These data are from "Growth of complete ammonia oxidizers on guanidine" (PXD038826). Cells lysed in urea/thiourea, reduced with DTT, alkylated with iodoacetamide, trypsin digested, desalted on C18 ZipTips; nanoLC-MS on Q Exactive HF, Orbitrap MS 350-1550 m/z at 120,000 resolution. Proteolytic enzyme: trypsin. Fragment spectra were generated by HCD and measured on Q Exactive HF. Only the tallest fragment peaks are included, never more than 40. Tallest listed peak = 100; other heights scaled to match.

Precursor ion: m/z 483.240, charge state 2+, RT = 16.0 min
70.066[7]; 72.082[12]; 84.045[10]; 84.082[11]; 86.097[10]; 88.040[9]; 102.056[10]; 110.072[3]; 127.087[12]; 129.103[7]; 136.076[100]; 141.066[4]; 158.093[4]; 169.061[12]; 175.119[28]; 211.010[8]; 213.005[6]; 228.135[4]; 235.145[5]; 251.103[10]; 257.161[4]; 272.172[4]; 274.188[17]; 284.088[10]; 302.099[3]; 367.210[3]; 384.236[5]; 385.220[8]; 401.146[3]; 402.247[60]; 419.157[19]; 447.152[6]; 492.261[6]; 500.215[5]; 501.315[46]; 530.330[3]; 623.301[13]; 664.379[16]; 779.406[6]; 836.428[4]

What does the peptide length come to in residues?
8 amino acid residues.

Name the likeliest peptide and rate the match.
EGDYVQVR [confident]

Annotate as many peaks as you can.
- 175.119: y1 +R
- 274.188: y2 +V
- 402.247: y3 +Q
- 501.315: y4 +V
- 664.379: y5 +Y
- 779.406: y6 +D
- 836.428: y7 +G
- 302.099: b3 +EGD
- 158.093: y1-NH3
- 257.161: y2-NH3
- 384.236: y3-H2O
- 385.220: y3-NH3
- 169.061: b2-H2O
- 284.088: b3-H2O
- 447.152: b4-H2O
- 102.056: a1
- 228.135: int VQ
- 72.082: V immonium
- 84.045: E-H2O immonium
- 88.040: D immonium
- 136.076: Y immonium